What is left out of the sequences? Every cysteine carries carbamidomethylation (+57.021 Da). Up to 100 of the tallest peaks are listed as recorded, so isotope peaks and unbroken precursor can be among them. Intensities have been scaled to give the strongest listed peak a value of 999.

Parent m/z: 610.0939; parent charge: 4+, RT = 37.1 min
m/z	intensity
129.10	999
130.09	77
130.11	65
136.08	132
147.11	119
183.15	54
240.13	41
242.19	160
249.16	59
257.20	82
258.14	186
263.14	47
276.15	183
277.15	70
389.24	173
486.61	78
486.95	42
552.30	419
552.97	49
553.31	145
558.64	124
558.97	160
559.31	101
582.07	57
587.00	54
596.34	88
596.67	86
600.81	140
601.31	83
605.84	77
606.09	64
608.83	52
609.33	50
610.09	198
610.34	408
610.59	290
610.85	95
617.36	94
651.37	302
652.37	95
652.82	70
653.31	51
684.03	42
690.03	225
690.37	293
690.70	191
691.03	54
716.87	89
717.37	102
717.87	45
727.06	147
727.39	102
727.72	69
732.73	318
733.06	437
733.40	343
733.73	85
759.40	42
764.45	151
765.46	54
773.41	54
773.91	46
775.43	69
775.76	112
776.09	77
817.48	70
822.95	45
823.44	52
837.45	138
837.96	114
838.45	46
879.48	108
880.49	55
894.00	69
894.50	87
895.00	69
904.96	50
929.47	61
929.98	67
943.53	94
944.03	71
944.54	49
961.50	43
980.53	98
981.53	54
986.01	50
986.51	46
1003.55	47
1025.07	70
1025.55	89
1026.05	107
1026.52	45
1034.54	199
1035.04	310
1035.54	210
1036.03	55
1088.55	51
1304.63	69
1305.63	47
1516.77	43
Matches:
1) IKKPLSYRKPMDTDLVYIEK (very strong, 99%)
Modified residues: none
Chemical formula: C112H185N27O31S
Calculated monoisotopic mass: 2436.3451 Da
Intensity explained: 82%
Protein match: Protein Wnt-7a (WNT7A, O00755)
Organism: Homo sapiens
Fragment assignments: y1-H2O 129.10, y1-NH3 130.09, y1-H2O isotope 130.11, immonium Y 136.08, y1 147.11, b2 242.19, YI-CO internal 249.16, KK internal 257.20, y2-H2O 258.14, VY internal 263.14, y2 276.15, YI internal 277.15, y3 389.24, b12+++ 486.61, b12+++ isotope 486.95, y4 552.30, y4 isotope 553.31, b14+++ 558.64, b14+++ isotope 558.97, b14+++ 2nd isotope 559.31, b15+++ 596.34, b15+++ isotope 596.67, parent-NH3++++ 605.84, parent-NH3++++ isotope 606.09, parent++++ 610.09, parent++++ isotope 610.34, parent++++ 2nd isotope 610.59, parent++++ 3rd isotope 610.85, y5 651.37, y5 isotope 652.37, y17+++ 690.03, y17+++ isotope 690.37, y17+++ 2nd isotope 690.70, y17+++ 3rd isotope 691.03, y12-H2O++ 717.37, y12-H2O++ isotope 717.87, y18+++ 732.73, y18+++ isotope 733.06, y18+++ 2nd isotope 733.40, y18+++ 3rd isotope 733.73, y6 764.45, y6 isotope 765.46, y19+++ 775.43, y19+++ isotope 775.76, y19+++ 2nd isotope 776.09, b14++ 837.45, b14++ isotope 837.96, b14++ 2nd isotope 838.45, y7 879.48, y7 isotope 880.49, b15++ 894.00, b15++ isotope 894.50, b15++ 2nd isotope 895.00, y15++ 929.47, y15++ isotope 929.98, b16++ 943.53, b16++ isotope 944.03, b16++ 2nd isotope 944.54, y8 980.53, y8 isotope 981.53, y16++ 986.01, y16++ isotope 986.51, b17++ 1025.07, y17++ 1034.54, y17++ isotope 1035.04, y17++ 2nd isotope 1035.54

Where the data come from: Species of origin: Homo sapiens. The peptides come from proteins digested with trypsin. The peptide ions were fragmented by HCD.